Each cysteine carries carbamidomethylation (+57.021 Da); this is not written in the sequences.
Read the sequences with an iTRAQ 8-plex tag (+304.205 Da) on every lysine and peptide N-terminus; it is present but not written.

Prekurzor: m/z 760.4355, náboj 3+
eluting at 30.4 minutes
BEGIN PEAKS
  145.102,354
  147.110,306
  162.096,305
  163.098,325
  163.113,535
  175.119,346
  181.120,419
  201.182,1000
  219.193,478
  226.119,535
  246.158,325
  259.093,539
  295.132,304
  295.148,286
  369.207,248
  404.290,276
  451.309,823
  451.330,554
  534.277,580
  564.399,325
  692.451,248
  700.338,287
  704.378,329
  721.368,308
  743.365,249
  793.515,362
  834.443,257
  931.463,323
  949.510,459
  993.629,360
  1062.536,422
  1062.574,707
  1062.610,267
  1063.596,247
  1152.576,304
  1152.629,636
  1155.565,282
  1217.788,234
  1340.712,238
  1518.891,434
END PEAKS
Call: NNGISGTLPQSLTQLK
Confidence: probable, 85%
Modified residues: only the fixed ones | Formula: C85[13C]14H171N27[15N]2O31 | Error: -11.4 ppm | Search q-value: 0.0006 | Neutral mass: 2278.285 Da
Labelled peaks:
451.309: y1
564.399: y2
692.451: y3
793.515: y4
993.629: y6
931.463: b7-NH3

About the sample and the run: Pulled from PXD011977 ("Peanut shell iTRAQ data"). Sample: Arachis hypogaea. Peptides were generated by digestion with trypsin. Recorded on TripleTOF 5600.